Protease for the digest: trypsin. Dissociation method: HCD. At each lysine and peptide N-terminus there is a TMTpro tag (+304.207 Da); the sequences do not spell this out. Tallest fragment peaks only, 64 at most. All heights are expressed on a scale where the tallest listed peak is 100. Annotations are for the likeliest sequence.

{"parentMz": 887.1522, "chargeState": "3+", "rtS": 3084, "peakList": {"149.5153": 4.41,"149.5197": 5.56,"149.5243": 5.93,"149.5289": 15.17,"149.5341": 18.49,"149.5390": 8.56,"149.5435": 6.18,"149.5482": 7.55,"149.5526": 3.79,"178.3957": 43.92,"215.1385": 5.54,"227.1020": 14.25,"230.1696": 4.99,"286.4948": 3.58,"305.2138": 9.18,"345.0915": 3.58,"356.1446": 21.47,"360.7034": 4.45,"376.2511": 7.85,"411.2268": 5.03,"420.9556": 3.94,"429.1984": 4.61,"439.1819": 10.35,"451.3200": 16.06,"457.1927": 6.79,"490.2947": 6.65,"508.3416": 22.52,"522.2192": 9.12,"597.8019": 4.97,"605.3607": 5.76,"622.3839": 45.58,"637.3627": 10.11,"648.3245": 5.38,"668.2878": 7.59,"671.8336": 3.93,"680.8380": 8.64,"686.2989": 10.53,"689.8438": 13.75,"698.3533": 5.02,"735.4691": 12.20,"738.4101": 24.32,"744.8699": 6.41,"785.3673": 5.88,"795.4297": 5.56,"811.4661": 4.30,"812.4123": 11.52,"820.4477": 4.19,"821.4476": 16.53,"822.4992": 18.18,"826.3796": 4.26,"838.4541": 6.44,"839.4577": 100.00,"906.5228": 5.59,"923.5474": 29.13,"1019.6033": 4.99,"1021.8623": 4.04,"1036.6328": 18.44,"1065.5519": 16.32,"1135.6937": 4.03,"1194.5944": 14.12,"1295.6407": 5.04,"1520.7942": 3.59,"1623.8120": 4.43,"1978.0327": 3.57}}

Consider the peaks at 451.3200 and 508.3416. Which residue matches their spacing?
For a gap of 57.0216, the match is glycine (G), with residue mass 57.0215.

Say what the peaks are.
y1 +K 451.3200 | y2 +G 508.3416 | y3 +N 622.3839 | y4 +L 735.4691 | y5 +S 822.4992 | y6 +T 923.5474 | y7 +I 1036.6328 | y8 +V 1135.6937 | b1 +A 376.2511 | b2 +N 490.2947 | b3 +F 637.3627 | b4 +T 738.4101 | b5 +T 839.4577 | b7 +PE 1065.5519 | b8 +E 1194.5944 | b9 +T 1295.6407 | b12 +TQV 1623.8120 | y3-NH3 605.3607 | y6-NH3 906.5228 | y7-NH3 1019.6033 | b5-H2O 821.4476 | a5 811.4661 | int. IT 215.1385 | int. PE 227.1020 | int. PEE 356.1446 | int. TTPE 429.1984 | int. TPEE 457.1927 | int. PEETTQ 686.2989 | intact tag 305.2138

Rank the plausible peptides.
ANFTTPEETTQVITSLNGK 99%